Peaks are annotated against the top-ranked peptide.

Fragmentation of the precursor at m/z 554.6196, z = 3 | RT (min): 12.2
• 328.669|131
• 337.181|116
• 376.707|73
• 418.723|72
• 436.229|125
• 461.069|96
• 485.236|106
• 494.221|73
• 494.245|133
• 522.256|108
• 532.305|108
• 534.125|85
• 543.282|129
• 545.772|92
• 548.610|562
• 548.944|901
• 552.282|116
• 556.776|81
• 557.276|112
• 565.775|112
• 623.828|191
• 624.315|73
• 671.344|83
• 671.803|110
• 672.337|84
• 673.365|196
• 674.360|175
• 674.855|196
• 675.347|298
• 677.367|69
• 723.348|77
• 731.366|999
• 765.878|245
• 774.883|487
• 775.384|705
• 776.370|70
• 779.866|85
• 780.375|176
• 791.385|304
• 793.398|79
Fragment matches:
  532.305 y5
  791.385 y8 +DGS
  545.772 y11^2+ +TPT
  623.828 y12^2+ +R
  674.360 y13^2+ +T
  731.366 y14^2+ +N
  774.883 y15^2+ +S
  673.365 b6
  337.181 b6^2+
  436.229 b8^2+ +PT
  522.256 b10^2+ +DG
  565.775 b11^2+ +S
  765.878 y15-18^2+
  328.669 b6-17^2+
  376.707 b7-18^2+
  485.236 b9-17^2+
  556.776 b11-18^2+
  548.610 precursor-18^3+
  548.944 precursor-17^3+
  557.276 b11-18^2+ isotope
  775.384 y15^2+ isotope
Plausible peptides: {"LSNTRTPTDGSVTNAK": "99%"}
Theoretical neutral mass: 1660.8380 Da
Precursor mass error: -0.6 ppm
Explained intensity: 74%
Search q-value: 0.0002
Protein: Minor tail protein gp31 C-terminal domain-containing protein (4, Q9B0B7)

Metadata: The specimen is from Mycobacterium phage Bxb1. Digestion of the proteins employed trypsin. The mass spectrometer used for acquisition was timsTOF Pro 2.